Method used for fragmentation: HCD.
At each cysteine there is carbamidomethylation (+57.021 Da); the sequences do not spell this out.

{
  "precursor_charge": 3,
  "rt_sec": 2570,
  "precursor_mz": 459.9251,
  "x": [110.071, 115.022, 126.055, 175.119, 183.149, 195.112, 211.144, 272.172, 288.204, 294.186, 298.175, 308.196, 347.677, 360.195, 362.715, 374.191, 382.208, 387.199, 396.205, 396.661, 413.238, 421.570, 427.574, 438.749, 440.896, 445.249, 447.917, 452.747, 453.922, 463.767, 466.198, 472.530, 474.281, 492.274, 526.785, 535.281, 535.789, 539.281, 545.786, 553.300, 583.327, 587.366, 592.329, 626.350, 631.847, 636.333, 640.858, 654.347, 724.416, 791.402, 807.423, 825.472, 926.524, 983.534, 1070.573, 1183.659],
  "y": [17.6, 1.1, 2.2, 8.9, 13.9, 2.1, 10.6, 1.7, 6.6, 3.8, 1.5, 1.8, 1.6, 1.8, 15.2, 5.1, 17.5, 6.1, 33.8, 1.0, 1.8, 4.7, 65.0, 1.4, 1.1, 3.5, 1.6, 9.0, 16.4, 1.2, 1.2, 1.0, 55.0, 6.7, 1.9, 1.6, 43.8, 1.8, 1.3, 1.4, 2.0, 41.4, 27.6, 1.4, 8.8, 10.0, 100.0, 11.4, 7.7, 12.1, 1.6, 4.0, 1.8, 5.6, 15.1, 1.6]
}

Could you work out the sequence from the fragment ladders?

Precursor: m/z 459.9251; charge: 3+; neutral mass: 1376.753 Da.

y ions: C-terminus first, starting mass water plus a proton (19.018):
y1 175.119: +156.101 = R
y2 288.204: +113.085 = L/I
y3 474.281: +186.077 = W
y4 587.366: +113.085 = L/I
y6 825.472: +238.106 = a mass that would fit H + T
y7 926.524: +101.052 = T
y8 983.534: +57.010 = G
y9 1070.573: +87.039 = S
y10 1183.659: +113.086 = L/I
Going from the last y ion to the whole peptide (MH+): 194.10 = tentatively P + P

Reading the b ions from the N-terminus, with a proton (1.007) as the start:
b2 195.112: +194.105 = tentatively P + P
b3 308.196: +113.084 = L/I
b 553.300: +245.104 = a gap that this step does not resolve
b 654.347: +101.047 = T
b 791.402: +137.055 = H

These singly charged ions give only part of the sequence: [194.105]LSGTTHLWLR. L = Leu or Ile.

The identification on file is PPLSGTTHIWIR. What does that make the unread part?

194.105 Da is PP, whose residues add up to 194.106.
Peptide mass: 1376.756 Da (calculated).

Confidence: very high, 99%
Fragment matches: 110.071 [immonium H], 175.119 [y1], 183.149 [internal PL-CO], 195.112 [b2], 211.144 [internal PL], 288.204 [y2], 294.186 [y4++], 298.175 [internal PLS], 308.196 [b3], 362.715 [y5++], 387.199 [b8-H2O++], 396.205 [b8++], 413.238 [y6++], 427.574 [y11+++], 452.747 [b9++], 453.922 [parent-H2O+++], 463.767 [y7++], 474.281 [y3], 492.274 [y8++], 526.785 [y9-H2O++], 535.281 [b6-H2O], 535.789 [y9++], 545.786 [b10++], 553.300 [b6], 583.327 [y10-H2O++], 587.366 [y4], 592.329 [y10++], 626.350 [a7], 631.847 [y11-H2O++], 636.333 [b7-H2O], 640.858 [y11++], 654.347 [b7], 791.402 [b8], 825.472 [y6], 926.524 [y7], 983.534 [y8], 1070.573 [y9], 1183.659 [y10]